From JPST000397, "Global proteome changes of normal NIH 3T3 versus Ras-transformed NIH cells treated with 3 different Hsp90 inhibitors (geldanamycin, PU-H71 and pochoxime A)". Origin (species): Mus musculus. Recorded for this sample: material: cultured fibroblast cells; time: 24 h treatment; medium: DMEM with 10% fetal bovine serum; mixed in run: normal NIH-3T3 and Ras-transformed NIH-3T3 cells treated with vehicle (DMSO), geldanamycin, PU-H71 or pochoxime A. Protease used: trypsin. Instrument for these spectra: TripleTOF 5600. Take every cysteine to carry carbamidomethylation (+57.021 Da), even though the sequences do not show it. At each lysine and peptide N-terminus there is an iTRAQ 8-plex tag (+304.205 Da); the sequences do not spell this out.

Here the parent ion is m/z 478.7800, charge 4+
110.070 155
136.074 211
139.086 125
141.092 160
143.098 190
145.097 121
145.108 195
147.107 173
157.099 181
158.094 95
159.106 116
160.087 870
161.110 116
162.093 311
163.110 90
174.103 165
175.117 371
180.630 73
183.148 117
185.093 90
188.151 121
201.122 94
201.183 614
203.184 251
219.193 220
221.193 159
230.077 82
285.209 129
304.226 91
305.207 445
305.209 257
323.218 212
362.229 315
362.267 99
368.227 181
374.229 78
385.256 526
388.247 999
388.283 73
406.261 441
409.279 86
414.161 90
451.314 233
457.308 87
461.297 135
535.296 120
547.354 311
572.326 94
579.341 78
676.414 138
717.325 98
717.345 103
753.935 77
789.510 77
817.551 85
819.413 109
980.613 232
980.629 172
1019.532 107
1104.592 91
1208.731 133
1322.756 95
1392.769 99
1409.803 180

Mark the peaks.
175.117: y1 +R | 385.256: y3 +PL | 817.551: y4 +K | 409.279: y4++ | 980.613: y5 +Y | 547.354: y6++ +L | 1208.731: y7 +D | 1322.756: y8 +N | 1409.803: y9 +S | 753.935: y10++ +P | 406.261: b1 +T | 819.413: b5 | 158.094: y1-NH3 | 368.227: y3-NH3 | 1392.769: y9-NH3 | 572.326: b3-H2O | 414.161: int. PSND | 136.074: Imm-Y | 305.209: cleaved tag

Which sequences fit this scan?
1. TPSNDLYKPLR: confident, 99%